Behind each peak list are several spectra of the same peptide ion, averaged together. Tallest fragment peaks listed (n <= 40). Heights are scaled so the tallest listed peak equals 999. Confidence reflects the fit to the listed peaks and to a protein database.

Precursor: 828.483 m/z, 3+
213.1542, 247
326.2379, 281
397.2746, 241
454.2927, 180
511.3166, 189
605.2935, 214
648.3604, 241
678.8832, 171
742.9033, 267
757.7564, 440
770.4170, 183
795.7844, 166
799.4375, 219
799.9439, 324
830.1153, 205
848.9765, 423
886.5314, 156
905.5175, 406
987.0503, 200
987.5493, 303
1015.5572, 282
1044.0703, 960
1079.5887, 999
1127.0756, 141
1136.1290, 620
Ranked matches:
* VLIAGGYLVLERPNAGLVLSTTAR (good)
Formula: C112H191N31O32
Calculated mass: 2482.4271 Da
Matched intensity: 87%
Bond coverage: 10 of 23
Fragment matches: 213.15 (b2), 326.24 (b3), 397.27 (b4), 454.29 (b5), 511.32 (b6), 648.36 (y6), 742.90 (y14^2), 757.76 (y22^3), 799.44 (y15^2), 799.94 (y15^2 isotope), 848.98 (y16^2), 886.53 (b9), 905.52 (y17^2), 987.05 (y18^2), 987.55 (y18^2 isotope), 1015.56 (y19^2), 1044.07 (y20^2), 1079.59 (y21^2), 1136.13 (y22^2)

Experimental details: Sample: Zea mays. Fragmentation was done with CID.